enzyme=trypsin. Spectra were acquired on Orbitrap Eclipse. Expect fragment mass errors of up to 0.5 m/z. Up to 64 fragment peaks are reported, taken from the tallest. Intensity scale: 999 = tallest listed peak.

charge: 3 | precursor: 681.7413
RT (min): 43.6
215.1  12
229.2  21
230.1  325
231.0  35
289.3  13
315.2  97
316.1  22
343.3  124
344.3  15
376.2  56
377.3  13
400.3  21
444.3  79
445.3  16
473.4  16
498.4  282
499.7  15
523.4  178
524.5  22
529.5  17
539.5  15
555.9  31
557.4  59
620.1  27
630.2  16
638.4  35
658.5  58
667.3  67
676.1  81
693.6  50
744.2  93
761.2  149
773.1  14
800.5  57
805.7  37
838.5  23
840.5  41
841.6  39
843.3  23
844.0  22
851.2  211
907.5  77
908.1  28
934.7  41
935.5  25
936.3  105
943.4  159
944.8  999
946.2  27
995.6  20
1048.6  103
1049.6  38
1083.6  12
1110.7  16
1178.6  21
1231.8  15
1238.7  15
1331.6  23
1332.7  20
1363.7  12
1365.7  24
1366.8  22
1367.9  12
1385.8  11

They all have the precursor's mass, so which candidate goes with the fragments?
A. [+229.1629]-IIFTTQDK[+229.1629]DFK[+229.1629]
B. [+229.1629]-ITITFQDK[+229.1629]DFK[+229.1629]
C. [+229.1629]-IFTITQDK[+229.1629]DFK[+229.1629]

B. Looking at matched b and y ions, we get 14 for A, 21 for B and 14 for C.

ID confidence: 0.99
Annotated peaks: 315.2 = a1 | 343.3 = b1 | 376.2 = y1 | 377.3 = y1+i | 444.3 = b2 | 445.3 = b2+i | 498.4 = y4²⁺ | 523.4 = y2 | 524.5 = y2+i | 555.9 = y5²⁺ | 557.4 = b3 | 620.1 = y6²⁺ | 638.4 = y3 | 658.5 = b4 | 676.1 = precursor-H2O³⁺ | 693.6 = y7²⁺ | 744.2 = y8²⁺ | 761.2 = b9²⁺ | 800.5 = y9²⁺ | 851.2 = y10²⁺ | 995.6 = y4 | 1048.6 = b7 | 1049.6 = b7+i | 1110.7 = y5 | 1238.7 = y6 | 1385.8 = y7